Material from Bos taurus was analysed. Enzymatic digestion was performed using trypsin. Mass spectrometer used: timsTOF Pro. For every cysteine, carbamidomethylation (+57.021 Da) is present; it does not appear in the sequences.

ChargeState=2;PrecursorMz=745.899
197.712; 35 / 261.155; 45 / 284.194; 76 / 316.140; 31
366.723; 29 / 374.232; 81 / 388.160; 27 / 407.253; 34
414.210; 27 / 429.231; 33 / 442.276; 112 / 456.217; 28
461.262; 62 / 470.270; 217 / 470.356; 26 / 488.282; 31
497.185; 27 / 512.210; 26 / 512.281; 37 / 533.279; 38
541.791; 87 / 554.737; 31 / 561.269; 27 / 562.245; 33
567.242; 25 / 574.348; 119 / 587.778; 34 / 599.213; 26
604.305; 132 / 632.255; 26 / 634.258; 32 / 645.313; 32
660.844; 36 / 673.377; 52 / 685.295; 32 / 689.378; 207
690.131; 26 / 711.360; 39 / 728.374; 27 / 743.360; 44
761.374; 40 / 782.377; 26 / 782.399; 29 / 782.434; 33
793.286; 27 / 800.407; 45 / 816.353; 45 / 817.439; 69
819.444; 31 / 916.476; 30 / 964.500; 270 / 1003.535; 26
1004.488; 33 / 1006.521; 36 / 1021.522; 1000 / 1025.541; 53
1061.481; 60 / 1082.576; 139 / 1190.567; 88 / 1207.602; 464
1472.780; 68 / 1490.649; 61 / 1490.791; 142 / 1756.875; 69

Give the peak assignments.
m/z 261.155: y(2)+
m/z 284.194: b(3)+
m/z 374.232: y(3)+
m/z 429.231: int. DLSL
m/z 442.276: a(4)+
m/z 461.262: y(4)+
m/z 470.270: b(4)+
m/z 574.348: y(5)+
m/z 604.305: y(10)++
m/z 660.844: y(11)++
m/z 689.378: y(6)+
m/z 800.407: y(7)-NH3+
m/z 817.439: y(7)+
m/z 964.500: y(8)+
m/z 1004.488: y(9)-NH3+
m/z 1021.522: y(9)+
m/z 1190.567: y(10)-NH3+
m/z 1207.602: y(10)+
m/z 1490.791: precursor+

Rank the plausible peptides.
GLLWGFQDLSLNK (0.99)

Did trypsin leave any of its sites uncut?
Missed sites: 0.

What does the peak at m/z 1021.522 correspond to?
mz=1021.522; ion=y(9)+; description=the last 9 residues (GFQDLSLNK), charge 1+

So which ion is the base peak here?
That peak, m/z 1021.522, is y(9)+: the last 9 residues (GFQDLSLNK), charge 1+.

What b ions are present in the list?
b3 and b4.